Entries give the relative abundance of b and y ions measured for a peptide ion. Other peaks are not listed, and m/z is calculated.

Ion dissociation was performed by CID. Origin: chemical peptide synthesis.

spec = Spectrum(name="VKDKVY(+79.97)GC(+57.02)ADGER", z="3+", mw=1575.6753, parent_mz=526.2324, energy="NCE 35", mz=[175.12, 228.17, 274.13, 285.68, 304.16, 343.20, 354.14, 361.18, 382.65, 407.20, 435.71, 471.29, 476.21, 504.17, 515.73, 547.25, 551.24, 553.70, 570.36, 608.76, 617.75, 637.27, 675.26, 701.79, 707.28, 739.31, 764.30, 813.39, 870.41, 1007.33, 1030.44, 1101.48, 1106.40], y=[7, 6, 2, 2, 2, 8, 7, 43, 2, 16, 10, 7, 52, 10, 35, 49, 28, 9, 14, 36, 24, 2, 100, 10, 8, 31, 23, 6, 6, 5, 4, 1, 3], assignment=["y1", "b2", "y5^2", "b5^2", "y2", "b3", "y6^2", "y3", "y7^2", "b6^2", "b7^2", "b4", "y4", "y8^2", "b8^2", "y5", "b9^2", "y9^2", "b5", "b10^2", "y10^2", "b11^2", "y11^2", "b12^2", "y6", "y12^2", "y7", "b6", "b7", "y8", "b8", "b9", "y9"])

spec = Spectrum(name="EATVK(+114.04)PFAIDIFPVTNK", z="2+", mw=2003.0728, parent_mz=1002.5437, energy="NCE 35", mz=[362.20, 401.20, 461.27, 467.26, 523.80, 558.32, 559.32, 632.85, 643.34, 705.39, 723.89, 740.39, 802.45, 818.48, 821.95, 851.98, 872.47, 887.46, 902.50, 929.49, 933.50, 938.02, 958.50, 1046.59, 1071.58, 1117.63, 1186.61, 1264.69, 1299.69, 1361.75, 1446.76, 1603.88, 1642.88, 1743.93], y=[2, 2, 1, 1, 1, 25, 5, 2, 19, 13, 1, 2, 38, 6, 1, 7, 6, 4, 10, 2, 14, 13, 12, 14, 7, 8, 3, 2, 6, 100, 10, 9, 1, 2], assignment=["y3", "b4", "y4", "y8^2", "y9^2", "y5", "y10^2", "y11^2", "b5", "y6", "b12^2", "b6", "y13^2", "y7", "b14^2", "y14^2", "b15^2", "b7", "y15^2", "b16^2", "y8", "y16^2", "b8", "y9", "b9", "y10", "b10", "y11", "b11", "y12", "b12", "y13", "b14", "b15"])

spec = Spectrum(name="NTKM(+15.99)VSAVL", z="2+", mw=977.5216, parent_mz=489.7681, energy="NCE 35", mz=[216.10, 231.17, 374.69, 389.24, 424.22, 432.75, 590.30, 677.33, 748.37, 763.44, 847.43], y=[2, 8, 13, 4, 100, 3, 7, 3, 30, 5, 12], assignment=["b2", "y2", "b7^2", "y4", "b8^2", "y8^2", "b5", "b6", "b7", "y7", "b8"])

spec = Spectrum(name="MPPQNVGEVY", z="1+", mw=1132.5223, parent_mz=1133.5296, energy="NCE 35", mz=[454.21, 568.25, 667.32, 680.33, 724.34, 808.38, 853.39, 905.44, 952.46, 1002.49], y=[4, 7, 30, 2, 14, 1, 26, 34, 100, 26], assignment=["b4", "b5", "b6", "y6", "b7", "y7", "b8", "y8", "b9", "y9"])

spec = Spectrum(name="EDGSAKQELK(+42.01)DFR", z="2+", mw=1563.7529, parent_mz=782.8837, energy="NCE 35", mz=[322.19, 358.66, 437.21, 460.17, 553.30, 588.26, 607.32, 632.34, 660.85, 716.32, 718.36, 720.40, 845.36, 849.45, 958.45, 977.51, 1105.60, 1128.55, 1176.64, 1243.58, 1390.65], y=[72, 1, 10, 2, 9, 9, 13, 3, 100, 6, 24, 26, 5, 31, 5, 61, 17, 7, 6, 59, 3], assignment=["y2", "b7^2", "y3", "b5", "y8^2", "b6", "y4", "y10^2", "y11^2", "b7", "y12^2", "y5", "b8", "y6", "b9", "y7", "y8", "b10", "y9", "b11", "b12"])

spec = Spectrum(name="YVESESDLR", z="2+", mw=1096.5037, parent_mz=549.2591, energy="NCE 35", mz=[175.12, 263.14, 288.20, 392.18, 403.23, 418.19, 479.21, 490.26, 608.26, 619.30, 695.29, 706.34, 810.32, 835.38, 923.40, 934.45], y=[1, 29, 13, 10, 4, 2, 4, 15, 6, 7, 1, 30, 10, 100, 2, 3], assignment=["y1", "b2", "y2", "b3", "y3", "y7^2", "b4", "y4", "b5", "y5", "b6", "y6", "b7", "y7", "b8", "y8"])

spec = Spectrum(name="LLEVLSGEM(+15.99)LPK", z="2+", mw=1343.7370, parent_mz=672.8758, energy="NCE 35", mz=[227.18, 244.17, 356.22, 357.25, 389.19, 445.74, 455.29, 495.27, 504.29, 559.79, 568.37, 616.33, 633.33, 655.40, 690.35, 712.42, 777.38, 841.47, 890.47, 988.50, 989.53, 1101.59, 1118.58, 1198.64], y=[12, 14, 21, 9, 1, 8, 49, 1, 9, 13, 100, 20, 8, 88, 34, 2, 55, 9, 34, 10, 15, 17, 10, 3], assignment=["b2", "y2", "b3", "y3", "y7^2", "y8^2", "b4", "y9^2", "y4", "y10^2", "b5", "y11^2", "y5", "b6", "y6", "b7", "y7", "b8", "y8", "b9", "y9", "b10", "y10", "b11"])

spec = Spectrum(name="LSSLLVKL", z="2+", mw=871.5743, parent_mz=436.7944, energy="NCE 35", mz=[132.10, 201.12, 260.20, 288.16, 336.74, 359.27, 371.25, 380.25, 401.24, 472.35, 514.32, 585.43, 613.39, 672.47, 741.49, 759.50], y=[12, 38, 50, 4, 7, 42, 47, 6, 14, 49, 19, 19, 62, 100, 47, 28], assignment=["y1", "b2", "y2", "b3", "y6^2", "y3", "b7^2", "y7^2", "b4", "y4", "b5", "y5", "b6", "y6", "b7", "y7"])

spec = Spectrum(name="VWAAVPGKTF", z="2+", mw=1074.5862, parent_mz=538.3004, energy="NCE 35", mz=[166.09, 267.13, 286.15, 357.19, 395.23, 428.23, 452.25, 455.76, 488.77, 527.30, 549.30, 624.35, 648.37, 719.41, 790.45, 809.47, 910.51], y=[3, 4, 19, 10, 1, 17, 2, 6, 3, 67, 100, 2, 15, 13, 33, 3, 7], assignment=["y1", "y2", "b2", "b3", "y3", "b4", "y4", "b9^2", "y9^2", "b5", "y5", "b6", "y6", "y7", "y8", "b8", "b9"])

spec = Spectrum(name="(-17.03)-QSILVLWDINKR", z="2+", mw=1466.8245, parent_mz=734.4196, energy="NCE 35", mz=[312.16, 416.23, 417.26, 425.24, 472.77, 522.30, 524.31, 530.34, 578.85, 635.39, 637.39, 645.37, 823.47, 831.45, 944.53, 1043.60], y=[7, 3, 5, 57, 10, 13, 46, 23, 11, 2, 15, 39, 5, 80, 100, 17], assignment=["b3", "y6^2", "y3", "b4", "y7^2", "y8^2", "b5", "y4", "y9^2", "y10^2", "b6", "y5", "b7", "y6", "y7", "y8"])

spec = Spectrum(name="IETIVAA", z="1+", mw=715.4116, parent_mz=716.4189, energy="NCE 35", mz=[243.13, 260.16, 344.18, 373.24, 457.27, 474.29, 556.33, 603.33, 627.37], y=[3, 1, 9, 3, 20, 8, 98, 5, 100], assignment=["b2", "y3", "b3", "y4", "b4", "y5", "b5", "y6", "b6"])

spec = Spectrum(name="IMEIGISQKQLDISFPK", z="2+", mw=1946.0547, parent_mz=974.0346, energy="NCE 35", mz=[374.17, 391.23, 478.27, 487.26, 500.78, 538.31, 544.28, 564.81, 591.35, 602.34, 645.86, 657.36, 678.86, 702.40, 706.38, 730.91, 735.41, 744.40, 778.92, 787.45, 819.46, 851.97, 872.45, 900.98, 917.49, 947.52, 1000.55, 1075.61, 1128.61, 1203.67, 1241.69, 1290.71, 1356.72, 1403.79, 1460.81, 1469.80, 1556.84, 1573.89, 1702.94, 1703.90], y=[13, 11, 20, 3, 2, 2, 14, 2, 69, 1, 7, 12, 2, 7, 25, 35, 3, 5, 7, 66, 21, 56, 12, 5, 24, 51, 5, 32, 12, 21, 15, 100, 65, 15, 47, 22, 15, 6, 4, 43], assignment=["b3", "y3", "y4", "b4", "b9^2", "y9^2", "b5", "b10^2", "y5", "y10^2", "y11^2", "b6", "b12^2", "y12^2", "y6", "y13^2", "b13^2", "b7", "b14^2", "y14^2", "y7", "y15^2", "b8", "b16^2", "y16^2", "y8", "b9", "y9", "b10", "y10", "b11", "y11", "b12", "y12", "y13", "b13", "b14", "y14", "y15", "b15"])